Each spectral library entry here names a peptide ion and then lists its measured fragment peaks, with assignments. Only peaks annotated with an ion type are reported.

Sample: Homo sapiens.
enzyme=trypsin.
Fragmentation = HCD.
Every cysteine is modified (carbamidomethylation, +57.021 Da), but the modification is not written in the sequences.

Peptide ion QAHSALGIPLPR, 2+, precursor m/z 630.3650
#1 mass=110.072 i=37 ion=immonium H
#2 mass=175.119 i=13 ion=y1
#3 mass=182.093 i=8 ion=b2-H2O
#4 mass=225.098 i=10 ion=HS internal
#5 mass=255.143 i=7 ion=y2-NH3
#6 mass=272.171 i=8 ion=y2
#7 mass=319.151 i=6 ion=b3-H2O
#8 mass=320.133 i=5 ion=b3-NH3
#9 mass=337.161 i=21 ion=b3
#10 mass=407.167 i=7 ion=b4-NH3
#11 mass=478.203 i=10 ion=b5-NH3
#12 mass=482.309 i=70 ion=y4
#13 mass=521.811 i=43 ion=y10-H2O 2+
#14 mass=530.818 i=58 ion=y10 2+
#15 mass=595.394 i=11 ion=y5
#16 mass=621.361 i=77 ion=parent-H2O 2+
#17 mass=647.318 i=7 ion=b7-H2O
#18 mass=648.310 i=11 ion=b7-NH3
#19 mass=652.413 i=76 ion=y6
#20 mass=765.499 i=43 ion=y7
#21 mass=836.539 i=60 ion=y8
#22 mass=923.566 i=100 ion=y9
#23 mass=1060.625 i=32 ion=y10
Confidence in the match: very strong

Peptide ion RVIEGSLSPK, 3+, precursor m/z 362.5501
#1 mass=102.055 i=48 ion=immonium E
#2 mass=112.087 i=8 ion=immonium R-NH3
#3 mass=120.081 i=23 ion=b2-NH3 2+
#4 mass=129.102 i=42 ion=y1-H2O
#5 mass=130.086 i=21 ion=y1-NH3
#6 mass=147.113 i=38 ion=y1
#7 mass=185.092 i=7 ion=SP internal
#8 mass=226.155 i=21 ion=y2-H2O
#9 mass=228.182 i=27 ion=a2
#10 mass=244.165 i=98 ion=y2
#11 mass=256.177 i=68 ion=b2
#12 mass=331.197 i=57 ion=y3
#13 mass=341.266 i=42 ion=a3
#14 mass=369.261 i=100 ion=b3
#15 mass=426.271 i=7 ion=y4-H2O
#16 mass=444.282 i=16 ion=y4
#17 mass=470.308 i=11 ion=a4
#18 mass=498.303 i=30 ion=b4
#19 mass=531.313 i=10 ion=y5
#20 mass=555.325 i=18 ion=b5
#21 mass=570.325 i=7 ion=y6-H2O
#22 mass=588.335 i=34 ion=y6
#23 mass=624.346 i=17 ion=b6-H2O
#24 mass=642.356 i=11 ion=b6
#25 mass=699.367 i=20 ion=y7-H2O
Confidence in the match: very strong

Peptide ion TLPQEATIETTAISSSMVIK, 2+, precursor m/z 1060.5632
#1 mass=129.102 i=9 ion=y1-H2O
#2 mass=130.086 i=6 ion=y1-NH3
#3 mass=147.112 i=13 ion=y1
#4 mass=187.143 i=35 ion=a2
#5 mass=198.123 i=19 ion=PQ-CO internal
#6 mass=215.138 i=8 ion=b2
#7 mass=226.118 i=97 ion=PQ internal
#8 mass=258.107 i=10 ion=QE internal
#9 mass=260.196 i=23 ion=y2
#10 mass=329.144 i=13 ion=QEA internal
#11 mass=355.160 i=100 ion=PQE internal
#12 mass=359.265 i=13 ion=y3
#13 mass=387.221 i=6 ion=TTAI internal
#14 mass=426.196 i=62 ion=PQEA internal
#15 mass=468.242 i=5 ion=LPQE internal
#16 mass=490.304 i=9 ion=y4
#17 mass=527.243 i=27 ion=PQEAT internal
#18 mass=551.278 i=8 ion=b5-H2O
#19 mass=577.335 i=13 ion=y5
#20 mass=622.317 i=24 ion=b6-H2O
#21 mass=640.329 i=11 ion=b6
#22 mass=664.367 i=16 ion=y6
#23 mass=723.362 i=6 ion=b7-H2O
#24 mass=751.401 i=44 ion=y7
#25 mass=864.484 i=13 ion=y8
#26 mass=935.520 i=13 ion=y9
#27 mass=944.985 i=12 ion=y18-NH3 2+
#28 mass=1036.564 i=17 ion=y10
#29 mass=1137.615 i=34 ion=y11
#30 mass=1266.657 i=44 ion=y12
#31 mass=1379.736 i=22 ion=y13
#32 mass=1480.786 i=23 ion=y14
#33 mass=1481.791 i=26 ion=y14 iso1
#34 mass=1551.823 i=16 ion=y15
#35 mass=1680.859 i=14 ion=y16
Confidence in the match: very strong

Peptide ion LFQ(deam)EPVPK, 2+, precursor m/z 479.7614
#1 mass=120.080 i=99 ion=immonium F
#2 mass=129.102 i=40 ion=y1-H2O
#3 mass=130.086 i=17 ion=y1-NH3
#4 mass=147.112 i=19 ion=y1
#5 mass=169.132 i=21 ion=PV-CO internal
#6 mass=197.127 i=8 ion=PV internal
#7 mass=226.153 i=25 ion=y2-H2O
#8 mass=233.163 i=100 ion=a2
#9 mass=241.080 i=4 ion=Q(deam)E-H2O internal
#10 mass=244.164 i=98 ion=y2
#11 mass=249.121 i=12 ion=FQ(deam)-CO internal
#12 mass=259.092 i=7 ion=Q(deam)E internal
#13 mass=261.158 i=19 ion=b2
#14 mass=277.116 i=13 ion=FQ(deam) internal
#15 mass=338.133 i=8 ion=Q(deam)EP-H2O internal
#16 mass=356.141 i=6 ion=Q(deam)EP internal
#17 mass=406.160 i=5 ion=FQ(deam)E internal
#18 mass=440.284 i=41 ion=y4
#19 mass=455.212 i=4 ion=Q(deam)EPV internal
#20 mass=551.315 i=18 ion=y5-H2O
#21 mass=569.326 i=10 ion=y5
#22 mass=680.359 i=21 ion=y6-H2O
#23 mass=698.368 i=46 ion=y6
#24 mass=845.434 i=25 ion=y7
Confidence in the match: very strong

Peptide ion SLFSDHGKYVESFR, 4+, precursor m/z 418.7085
#1 mass=102.055 i=3 ion=immonium E
#2 mass=110.071 i=28 ion=immonium H
#3 mass=112.087 i=2 ion=immonium R-NH3
#4 mass=120.081 i=100 ion=immonium F
#5 mass=136.076 i=24 ion=immonium Y
#6 mass=158.092 i=5 ion=y1-NH3
#7 mass=173.128 i=82 ion=a2
#8 mass=175.119 i=20 ion=y1
#9 mass=186.124 i=3 ion=GK internal
#10 mass=195.088 i=6 ion=HG internal
#11 mass=201.123 i=9 ion=b2
#12 mass=207.112 i=10 ion=FS-CO internal
#13 mass=225.099 i=2 ion=DH-CO internal
#14 mass=235.105 i=3 ion=FS internal
#15 mass=253.093 i=7 ion=DH internal
#16 mass=305.159 i=3 ion=y2-NH3
#17 mass=322.115 i=5 ion=SDH-H2O internal
#18 mass=322.186 i=4 ion=y2
#19 mass=323.182 i=3 ion=HGK internal
#20 mass=340.126 i=4 ion=SDH internal
#21 mass=409.220 i=18 ion=y3
#22 mass=520.249 i=6 ion=y4-H2O
#23 mass=538.261 i=25 ion=y4
#24 mass=561.787 i=9 ion=y9 2+
#25 mass=619.299 i=2 ion=y10 2+
#26 mass=637.329 i=12 ion=y5
#27 mass=653.809 i=3 ion=y11-H2O 2+
#28 mass=662.816 i=7 ion=y11 2+
#29 mass=800.392 i=15 ion=y6
#30 mass=928.488 i=4 ion=y7
#31 mass=985.507 i=14 ion=y8
Confidence in the match: very strong